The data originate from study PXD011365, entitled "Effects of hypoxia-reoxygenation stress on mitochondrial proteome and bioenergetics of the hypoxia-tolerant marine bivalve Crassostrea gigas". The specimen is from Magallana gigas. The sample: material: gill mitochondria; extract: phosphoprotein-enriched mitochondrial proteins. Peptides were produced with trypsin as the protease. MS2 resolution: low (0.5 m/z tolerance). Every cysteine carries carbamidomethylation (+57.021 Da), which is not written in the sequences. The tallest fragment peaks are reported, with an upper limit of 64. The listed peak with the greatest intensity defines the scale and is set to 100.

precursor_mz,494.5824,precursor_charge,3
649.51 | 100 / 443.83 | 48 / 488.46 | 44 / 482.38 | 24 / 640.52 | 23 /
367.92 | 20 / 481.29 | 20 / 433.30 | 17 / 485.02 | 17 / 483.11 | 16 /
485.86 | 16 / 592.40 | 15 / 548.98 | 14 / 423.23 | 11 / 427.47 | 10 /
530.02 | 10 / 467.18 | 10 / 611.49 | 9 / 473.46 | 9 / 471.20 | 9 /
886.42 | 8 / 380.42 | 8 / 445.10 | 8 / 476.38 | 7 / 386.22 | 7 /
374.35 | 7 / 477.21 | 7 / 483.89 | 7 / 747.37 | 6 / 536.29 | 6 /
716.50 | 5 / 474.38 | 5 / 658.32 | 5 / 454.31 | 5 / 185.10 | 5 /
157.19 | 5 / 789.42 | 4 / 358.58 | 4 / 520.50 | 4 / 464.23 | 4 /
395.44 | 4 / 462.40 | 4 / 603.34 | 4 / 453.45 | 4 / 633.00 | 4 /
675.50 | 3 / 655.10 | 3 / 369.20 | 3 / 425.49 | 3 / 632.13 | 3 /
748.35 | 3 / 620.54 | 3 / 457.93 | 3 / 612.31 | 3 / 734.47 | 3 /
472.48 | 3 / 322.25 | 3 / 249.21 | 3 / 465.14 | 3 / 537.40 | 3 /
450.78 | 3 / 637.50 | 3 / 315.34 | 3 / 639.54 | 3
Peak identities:
530.02 → y4
658.32 → y5 +Q
789.42 → y6 +M
886.42 → y7 +P
443.83 → y7^2
548.98 → y9^2 +LP
592.40 → y10^2 +S
649.51 → y11^2 +N
433.30 → y11^3
185.10 → b2 +AI
386.22 → b4 +NS
369.20 → b4-17
481.29 → b5-18
482.38 → b5-17
471.20 → y12^3 or a5
488.46 → parent-18^3
Proposed peptide: AINSLPPMQHMSR 0.99
Mods: none; Error: -1.7 ppm; Intensity explained: 52%; Cleavages seen: 7 of 12; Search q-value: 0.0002; Measured neutral mass: 1480.725 Da; Residues the ladder does not order: A1-I2, L5-P6, H10-R13